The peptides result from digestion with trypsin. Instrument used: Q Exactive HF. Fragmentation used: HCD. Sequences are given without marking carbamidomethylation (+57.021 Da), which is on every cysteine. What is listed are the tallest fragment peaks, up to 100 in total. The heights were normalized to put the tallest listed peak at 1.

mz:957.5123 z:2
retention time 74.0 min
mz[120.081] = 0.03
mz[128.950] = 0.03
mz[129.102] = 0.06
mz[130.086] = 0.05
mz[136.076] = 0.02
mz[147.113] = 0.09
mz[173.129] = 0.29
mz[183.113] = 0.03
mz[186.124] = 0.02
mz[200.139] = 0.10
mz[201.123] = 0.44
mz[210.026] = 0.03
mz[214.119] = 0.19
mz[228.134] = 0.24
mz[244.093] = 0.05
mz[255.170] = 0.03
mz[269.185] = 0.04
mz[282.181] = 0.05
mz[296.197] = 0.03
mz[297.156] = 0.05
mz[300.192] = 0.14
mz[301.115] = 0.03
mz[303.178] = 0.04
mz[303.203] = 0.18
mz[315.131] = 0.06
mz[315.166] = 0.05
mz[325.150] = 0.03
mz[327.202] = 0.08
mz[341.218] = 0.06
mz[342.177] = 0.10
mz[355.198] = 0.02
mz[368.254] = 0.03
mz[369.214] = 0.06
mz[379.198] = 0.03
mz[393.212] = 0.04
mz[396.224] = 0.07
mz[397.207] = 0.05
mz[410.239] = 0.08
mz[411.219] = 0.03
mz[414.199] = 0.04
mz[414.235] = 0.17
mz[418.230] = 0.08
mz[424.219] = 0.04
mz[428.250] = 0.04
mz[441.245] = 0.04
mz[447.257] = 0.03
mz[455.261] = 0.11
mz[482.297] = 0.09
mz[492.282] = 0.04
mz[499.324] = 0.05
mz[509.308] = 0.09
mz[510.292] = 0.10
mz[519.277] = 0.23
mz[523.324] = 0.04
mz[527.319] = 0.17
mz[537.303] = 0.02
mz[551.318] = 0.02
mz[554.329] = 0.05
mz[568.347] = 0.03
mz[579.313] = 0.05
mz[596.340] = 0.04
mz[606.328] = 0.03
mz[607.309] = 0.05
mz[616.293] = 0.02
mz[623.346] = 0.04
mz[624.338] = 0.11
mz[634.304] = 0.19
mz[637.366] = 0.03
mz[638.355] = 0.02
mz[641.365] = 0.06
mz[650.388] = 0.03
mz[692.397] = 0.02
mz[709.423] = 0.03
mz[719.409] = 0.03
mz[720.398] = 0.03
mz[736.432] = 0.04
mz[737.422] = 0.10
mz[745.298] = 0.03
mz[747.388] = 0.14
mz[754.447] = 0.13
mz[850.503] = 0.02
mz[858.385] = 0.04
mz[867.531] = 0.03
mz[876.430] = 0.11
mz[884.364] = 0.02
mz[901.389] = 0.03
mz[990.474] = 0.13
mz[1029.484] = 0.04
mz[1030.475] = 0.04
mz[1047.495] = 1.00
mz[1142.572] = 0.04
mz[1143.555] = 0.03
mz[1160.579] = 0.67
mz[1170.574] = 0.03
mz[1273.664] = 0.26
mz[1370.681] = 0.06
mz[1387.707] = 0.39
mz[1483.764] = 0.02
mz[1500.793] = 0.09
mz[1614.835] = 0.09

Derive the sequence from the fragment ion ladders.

Neutral precursor mass: 1913.010 Da, from m/z 957.5123 at charge 2+.

Here is the y series, read from the C-terminus and starting from water plus a proton (19.018):
y1 147.113: +128.095 = K
y? 303.203: +156.090 = a gap that fits R, or G + V (order open)
y? 418.230: +115.027 = D
y? 519.277: +101.047 = T
y? 634.304: +115.027 = D
y? 747.388: +113.084 = L/I
y? 876.430: +129.042 = E
y? 990.474: +114.044 = N
y? 1047.495: +57.021 = G
y? 1160.579: +113.084 = L/I
y? 1273.664: +113.085 = L/I
y? 1387.707: +114.043 = N
y? 1500.793: +113.086 = L/I
y? 1614.835: +114.042 = N
Whole peptide (MH+) minus the last y ion: 299.18 = a gap that fits L/I + W (order open)

b ions: N-terminus first, starting mass one proton (1.007):
b2 201.123: +200.116 = a gap that fits L/I + S, or T + V (order open)
b3 300.192: +99.069 = V
b4 414.235: +114.043 = N
b5 527.319: +113.084 = L/I
b6 641.365: +114.046 = N
b7 754.447: +113.082 = L/I
b8 867.531: +113.084 = L/I

Reading, N- to C-terminus: [200.116 Da]VNLNLLGNELDTD[156.090 Da]K (unresolved stretches are given as masses). I and L are not distinguished.

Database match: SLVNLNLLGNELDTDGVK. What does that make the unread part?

200.116: SL, 200.116 by calculation
156.090: GV, 156.090 by calculation
Peptide mass: 1913.011 Da (calculated).

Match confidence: 99%
Annotation: 129.102 (y1-H2O) | 130.086 (y1-NH3) | 147.113 (y1) | 173.129 (a2) | 183.113 (b2-H2O) | 186.124 (VN-CO internal) | 200.139 (NL-CO internal) | 201.123 (b2) | 214.119 (VN internal) | 228.134 (NL internal) | 244.093 (NE internal) | 282.181 (b3-H2O) | 300.192 (b3) | 301.115 (GNE internal) | 303.203 (y3) | 327.202 (LVN internal) | 341.218 (LNL internal) | 342.177 (NLN internal) | 396.224 (b4-H2O) | 397.207 (b4-NH3) | 414.199 (LGNE internal) | 414.235 (b4) | 418.230 (y4) | 441.245 (VNLN internal) | 455.261 (NLNL internal) | 499.324 (a5) | 509.308 (b5-H2O) | 510.292 (b5-NH3) | 519.277 (y5) | 527.319 (b5) | 616.293 (y6-H2O) | 623.346 (b6-H2O) | 624.338 (b6-NH3) | 634.304 (y6) | 641.365 (b6) | 736.432 (b7-H2O) | 737.422 (b7-NH3) | 747.388 (y7) | 754.447 (b7) | 850.503 (b8-NH3) | 867.531 (b8) | 876.430 (y8) | 990.474 (y9) | 1029.484 (y10-H2O) | 1030.475 (y10-NH3) | 1047.495 (y10) | 1142.572 (y11-H2O) | 1143.555 (y11-NH3) | 1160.579 (y11) | 1273.664 (y12) | 1370.681 (y13-NH3) | 1387.707 (y13) | 1483.764 (y14-NH3) | 1500.793 (y14) | 1614.835 (y15)